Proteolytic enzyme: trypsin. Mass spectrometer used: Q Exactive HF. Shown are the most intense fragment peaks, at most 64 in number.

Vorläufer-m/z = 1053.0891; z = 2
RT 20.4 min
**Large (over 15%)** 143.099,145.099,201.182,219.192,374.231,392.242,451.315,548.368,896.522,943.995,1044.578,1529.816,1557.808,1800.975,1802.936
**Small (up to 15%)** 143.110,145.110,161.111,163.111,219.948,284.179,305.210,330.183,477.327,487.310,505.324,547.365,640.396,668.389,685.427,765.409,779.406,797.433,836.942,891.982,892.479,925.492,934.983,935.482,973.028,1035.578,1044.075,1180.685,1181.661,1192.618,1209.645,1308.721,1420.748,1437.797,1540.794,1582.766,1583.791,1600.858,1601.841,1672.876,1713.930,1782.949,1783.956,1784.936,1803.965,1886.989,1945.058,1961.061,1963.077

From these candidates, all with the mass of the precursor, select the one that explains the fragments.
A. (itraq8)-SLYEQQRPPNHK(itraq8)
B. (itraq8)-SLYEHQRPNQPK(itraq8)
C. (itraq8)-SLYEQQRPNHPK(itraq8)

Option C. A count of matched b and y ions gives 13 for A, 12 for B and 18 for C.

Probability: 99%
Annotation: 305.210 -> cleaved tag; 392.242 -> b1; 451.315 -> y1; 477.327 -> a2; 487.310 -> b2-H2O; 505.324 -> b2; 548.368 -> y2; 640.396 -> a3; 668.389 -> b3; 685.427 -> y3; 779.406 -> b10(2+); 797.433 -> b4; 896.522 -> y5; 925.492 -> b5; 1044.075 -> parent-H2O(2+); 1044.578 -> parent-NH3(2+); 1180.685 -> y7; 1181.661 -> a7; 1192.618 -> b7-NH3; 1209.645 -> b7; 1308.721 -> y8; 1420.748 -> b9; 1437.797 -> y9; 1529.816 -> a10; 1540.794 -> b10-NH3; 1557.808 -> b10; 1600.858 -> y10; 1713.930 -> y11